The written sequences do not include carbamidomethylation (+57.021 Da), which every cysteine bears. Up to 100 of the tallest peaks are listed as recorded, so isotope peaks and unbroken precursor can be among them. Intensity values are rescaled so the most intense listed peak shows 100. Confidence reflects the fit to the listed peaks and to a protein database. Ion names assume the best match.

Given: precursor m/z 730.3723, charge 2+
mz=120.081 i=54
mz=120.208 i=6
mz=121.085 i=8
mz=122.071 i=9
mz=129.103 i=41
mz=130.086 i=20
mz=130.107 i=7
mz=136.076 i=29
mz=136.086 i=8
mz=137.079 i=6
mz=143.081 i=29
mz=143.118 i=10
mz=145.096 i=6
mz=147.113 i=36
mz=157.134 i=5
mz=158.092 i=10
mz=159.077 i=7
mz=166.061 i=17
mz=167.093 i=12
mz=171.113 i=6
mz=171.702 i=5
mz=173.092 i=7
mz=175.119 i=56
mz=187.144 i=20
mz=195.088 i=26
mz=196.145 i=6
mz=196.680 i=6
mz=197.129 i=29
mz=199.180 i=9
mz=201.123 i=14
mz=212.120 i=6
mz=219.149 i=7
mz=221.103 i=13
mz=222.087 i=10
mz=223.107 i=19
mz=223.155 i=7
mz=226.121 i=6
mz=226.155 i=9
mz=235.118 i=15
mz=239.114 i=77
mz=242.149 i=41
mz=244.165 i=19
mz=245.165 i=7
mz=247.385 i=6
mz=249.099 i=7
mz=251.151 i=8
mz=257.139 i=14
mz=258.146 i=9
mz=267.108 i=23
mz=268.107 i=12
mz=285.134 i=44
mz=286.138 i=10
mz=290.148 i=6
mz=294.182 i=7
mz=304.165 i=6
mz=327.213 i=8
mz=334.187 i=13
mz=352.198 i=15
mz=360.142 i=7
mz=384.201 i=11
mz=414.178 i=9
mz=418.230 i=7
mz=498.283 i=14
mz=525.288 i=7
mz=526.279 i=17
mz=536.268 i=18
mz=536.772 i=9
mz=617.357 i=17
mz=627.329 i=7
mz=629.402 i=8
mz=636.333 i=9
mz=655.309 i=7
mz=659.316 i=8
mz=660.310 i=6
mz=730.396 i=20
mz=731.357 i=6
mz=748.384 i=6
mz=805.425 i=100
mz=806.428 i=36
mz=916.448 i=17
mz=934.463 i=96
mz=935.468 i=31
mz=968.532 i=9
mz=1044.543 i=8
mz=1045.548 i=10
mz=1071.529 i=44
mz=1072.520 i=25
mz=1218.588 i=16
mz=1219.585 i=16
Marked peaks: {"175.119": "y1", "304.165": "y2", "617.357": "y5", "805.425": "y7", "934.463": "y8", "1071.529": "y9", "536.268": "y9²⁺", "1218.588": "y10", "143.081": "b2", "242.149": "b3", "526.279": "b5", "655.309": "b6", "158.092": "y1-NH3", "916.448": "y8-H2O", "498.283": "a5", "627.329": "a6", "384.201": "int. VFH", "414.178": "int. FHE", "120.081": "imm. F", "121.085": "imm. F 13C", "536.772": "y9²⁺ 13C", "806.428": "y7 13C", "935.468": "y8 13C", "1219.585": "y10 13C"}
Potential peptides:
1. AAVFHEGMSLLER	firm
PTMs: none
Elemental formula: C64H102N18O19S
Monoisotopic mass: 1458.7289 Da
Precursor mass error: +0.8 ppm
Backbone bonds with an ion: 8 of 12
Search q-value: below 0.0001
Precursor neutral mass: 1458.730 Da

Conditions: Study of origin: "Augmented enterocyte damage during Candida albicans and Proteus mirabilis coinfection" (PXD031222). The study covers Candida albicans and Proteus mirabilis HI4320. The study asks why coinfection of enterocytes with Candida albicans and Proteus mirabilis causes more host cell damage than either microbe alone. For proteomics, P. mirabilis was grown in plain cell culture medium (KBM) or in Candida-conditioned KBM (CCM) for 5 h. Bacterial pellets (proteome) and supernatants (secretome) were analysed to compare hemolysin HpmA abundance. Sample conditions: strain: HI4320; medium: KBM cell culture medium; treatment: none (unconditioned medium); time: 5 h. Protease for the digest: trypsin. Acquisition was done on Q Exactive HF.